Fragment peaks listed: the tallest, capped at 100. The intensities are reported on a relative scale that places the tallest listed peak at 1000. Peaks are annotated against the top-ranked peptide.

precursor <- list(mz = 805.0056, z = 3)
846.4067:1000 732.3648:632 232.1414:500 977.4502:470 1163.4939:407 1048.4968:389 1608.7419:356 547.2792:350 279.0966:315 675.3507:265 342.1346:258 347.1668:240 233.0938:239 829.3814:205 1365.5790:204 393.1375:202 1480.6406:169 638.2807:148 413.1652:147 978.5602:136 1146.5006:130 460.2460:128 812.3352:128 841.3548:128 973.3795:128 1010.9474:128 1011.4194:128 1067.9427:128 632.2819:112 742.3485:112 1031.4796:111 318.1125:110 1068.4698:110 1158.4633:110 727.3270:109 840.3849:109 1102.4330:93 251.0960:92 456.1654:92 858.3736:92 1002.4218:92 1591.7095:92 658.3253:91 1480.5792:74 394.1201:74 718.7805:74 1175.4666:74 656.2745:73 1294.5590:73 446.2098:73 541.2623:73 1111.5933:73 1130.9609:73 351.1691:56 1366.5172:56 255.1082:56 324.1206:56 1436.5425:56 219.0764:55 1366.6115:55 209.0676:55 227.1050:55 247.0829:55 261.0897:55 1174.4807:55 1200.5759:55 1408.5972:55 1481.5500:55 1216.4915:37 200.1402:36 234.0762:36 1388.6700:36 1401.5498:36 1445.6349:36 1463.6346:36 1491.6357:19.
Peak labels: y_2 = 232.1414 | y_3 = 347.1668 | y_4 = 460.2460 | y_5 = 547.2792 | y_6 = 675.3507 | y_7 = 732.3648 | y_8 = 846.4067 | y_9 = 977.4502 | y_10 = 1048.4968 | y_11 = 1163.4939 | y_12 = 1294.5590 | y_13 = 1365.5790 | y_14 = 1480.6406 | y_15 = 1608.7419 | y_16²⁺ = 840.3849 | y_19²⁺ = 1010.9474 | y_20²⁺ = 1067.9427 | b_2 = 279.0966 | b_3 = 393.1375 | b_13 = 1436.5425 | b_13²⁺ = 718.7805 | y_6-NH3 = 658.3253 | y_8-NH3 = 829.3814 | y_11-NH3 = 1146.5006 | y_15-NH3 = 1591.7095 | y_19-NH3²⁺ = 1002.4218 | b_2-H2O = 261.0897 | b_10-NH3 = 1102.4330 | internal AK = 200.1402 | internal PE = 227.1050 | internal DAM = 318.1125 | internal PEDA = 413.1652 | internal KDAM = 446.2098 | internal PEDAK = 541.2623
Potential peptides:
  YDNPEDAKDAMDAMNGQSLDGR (confidence 99%)
Explained intensity: 68%
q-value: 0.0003
Measured neutral mass: 2411.995 Da
Residues the ladder does not order: Y1-D2, P4-D6, G21-R22

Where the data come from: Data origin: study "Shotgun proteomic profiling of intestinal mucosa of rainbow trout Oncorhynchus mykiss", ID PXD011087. Sample: Oncorhynchus mykiss. Conditions of this sample: material: posterior intestinal mucosa; treatment: Yersinia ruckeri biotype 2 (A7959-11) bath exposure; time: 3 days post exposure; extract: FASP tryptic digest. Proteolysis: trypsin. MS used: TripleTOF 5600.